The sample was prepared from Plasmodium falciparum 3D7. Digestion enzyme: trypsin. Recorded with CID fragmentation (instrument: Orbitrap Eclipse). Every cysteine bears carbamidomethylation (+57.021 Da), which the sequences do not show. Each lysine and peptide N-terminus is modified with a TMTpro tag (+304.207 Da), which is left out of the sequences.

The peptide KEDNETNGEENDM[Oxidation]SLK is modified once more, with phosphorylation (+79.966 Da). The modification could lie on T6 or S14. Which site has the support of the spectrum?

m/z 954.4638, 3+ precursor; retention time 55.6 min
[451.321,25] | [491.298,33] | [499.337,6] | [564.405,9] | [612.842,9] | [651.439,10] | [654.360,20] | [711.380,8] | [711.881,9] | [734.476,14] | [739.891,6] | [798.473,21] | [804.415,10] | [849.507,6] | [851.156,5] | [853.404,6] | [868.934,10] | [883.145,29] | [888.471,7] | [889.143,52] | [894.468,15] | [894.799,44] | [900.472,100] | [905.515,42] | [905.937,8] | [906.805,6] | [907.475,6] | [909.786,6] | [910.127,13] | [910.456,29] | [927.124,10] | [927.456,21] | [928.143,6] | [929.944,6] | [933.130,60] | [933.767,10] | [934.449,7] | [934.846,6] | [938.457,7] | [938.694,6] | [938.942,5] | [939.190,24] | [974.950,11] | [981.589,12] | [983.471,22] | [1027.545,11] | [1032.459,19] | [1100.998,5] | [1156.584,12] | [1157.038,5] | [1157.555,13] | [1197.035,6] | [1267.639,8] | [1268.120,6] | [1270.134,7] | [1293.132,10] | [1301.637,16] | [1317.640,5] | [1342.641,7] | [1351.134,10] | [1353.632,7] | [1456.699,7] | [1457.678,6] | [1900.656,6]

site: T6 | peptide: KEDNET[Phospho]NGEENDM[Oxidation]SLK. T6 fits y4 at 798.473, b12^2 at 1032.459 and y7 at 1156.584; the alternative, S14, fails to.

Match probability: 0.99
Ions assigned: {"933.130": "prec-CH4SO^3", "491.298": "b3^2", "451.321": "y1", "983.471": "b12-H3PO4^2", "798.473": "y4", "654.360": "b6-H3PO4^2", "1032.459": "b12^2", "734.476": "y4-CH4SO", "1156.584": "y7", "981.589": "b3", "1027.545": "y6", "974.950": "b11^2", "868.934": "b10-H3PO4^2", "804.415": "b9-H3PO4^2", "651.439": "y3", "711.881": "b7-H3PO4^2 iso1", "564.405": "y2", "612.842": "b5^2", "711.380": "b7-H3PO4^2", "1342.641": "y9", "1456.699": "y10", "739.891": "b8-H3PO4^2", "1197.035": "b15-H2O^2", "849.507": "y5-CH4SO", "853.404": "b9^2", "1157.038": "b15-H3PO4^2"}